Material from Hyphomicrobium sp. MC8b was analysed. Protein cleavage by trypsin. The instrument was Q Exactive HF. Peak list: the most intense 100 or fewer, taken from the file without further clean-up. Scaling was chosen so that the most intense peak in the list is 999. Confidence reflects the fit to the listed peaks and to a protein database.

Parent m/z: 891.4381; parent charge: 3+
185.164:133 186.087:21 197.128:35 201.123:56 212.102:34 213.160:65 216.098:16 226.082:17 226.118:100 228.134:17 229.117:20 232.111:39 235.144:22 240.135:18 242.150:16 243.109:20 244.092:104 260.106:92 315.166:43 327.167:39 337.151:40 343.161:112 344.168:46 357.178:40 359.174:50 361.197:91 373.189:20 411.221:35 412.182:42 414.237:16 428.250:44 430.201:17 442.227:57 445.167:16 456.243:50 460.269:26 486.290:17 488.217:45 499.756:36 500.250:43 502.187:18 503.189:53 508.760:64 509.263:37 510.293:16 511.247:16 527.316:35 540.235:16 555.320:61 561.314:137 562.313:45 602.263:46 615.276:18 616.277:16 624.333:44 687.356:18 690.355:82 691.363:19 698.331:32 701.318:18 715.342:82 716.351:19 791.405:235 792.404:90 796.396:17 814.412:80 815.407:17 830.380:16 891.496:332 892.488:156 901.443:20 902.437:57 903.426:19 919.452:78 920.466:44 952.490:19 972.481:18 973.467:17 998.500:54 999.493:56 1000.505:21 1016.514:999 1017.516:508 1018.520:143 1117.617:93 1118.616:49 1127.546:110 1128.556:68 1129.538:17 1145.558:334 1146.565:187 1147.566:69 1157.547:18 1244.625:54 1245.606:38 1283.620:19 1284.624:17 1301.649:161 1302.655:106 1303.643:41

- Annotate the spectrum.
  185.164 [a2] | 186.087 [int(QG)] | 201.123 [int(TV)] | 213.160 [b2] | 226.118 [int(PQ)] | 228.134 [int(GAV)] | 229.117 [int(LD)] | 232.111 [int(VC[Carbamidomethyl]-CO)] | 243.109 [int(NQ)] | 244.092 [int(DGA)] | 260.106 [int(VC[Carbamidomethyl])] | 327.167 [int(PQT)] | 343.161 [int(DGAV)] | 357.178 [int(LDGA)] | 359.174 [int(VC[Carbamidomethyl]V)] | 361.197 [y2] | 373.189 [int(C[Carbamidomethyl]VL)] | 428.250 [a5] | 445.167 [int(DSNQ)] | 456.243 [b5] | 460.269 [y3] | 488.217 [int(C[Carbamidomethyl]VLD)] | 499.756 [y8-H2O 2+] | 500.250 [y8-NH3 2+] | 508.760 [y8 2+] | 509.263 [y8 2+ iso1] | 527.316 [a6] | 555.320 [b6] | 561.314 [y4] | 562.313 [y4 iso1] | 690.355 [y5] | 691.363 [y5 iso1] | 715.342 [b7] | 716.351 [b7 iso1] | 791.405 [y6] | 792.404 [y6 iso1] | 796.396 [b8-H2O] | 814.412 [b8] | 901.443 [y7-H2O] | 902.437 [y7-NH3] | 919.452 [y7] | 998.500 [y8-H2O] | 999.493 [y8-NH3] | 1000.505 [y8-NH3 iso1] | 1016.514 [y8] | 1017.516 [y8 iso1] | 1018.520 [y8 iso2] | 1127.546 [y9-H2O] | 1128.556 [y9-H2O iso1] | 1145.558 [y9] | 1146.565 [y9 iso1] | 1147.566 [y9 iso2] | 1244.625 [y10] | 1283.620 [y11-H2O] | 1284.624 [y11-H2O iso1] | 1301.649 [y11] | 1302.655 [y11 iso1]

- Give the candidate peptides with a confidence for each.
  1. VLDGAVC[Carbamidomethyl]VLDSNQGVEPQTETVWR (high)

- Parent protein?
  Elongation factor G (fusA, A0A1I7NCV8, Hyphomicrobium facile), residues 103 to 126; number of other genes with the same peptide: 1.

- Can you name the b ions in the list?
  b2, b5, b6, b7 and b8.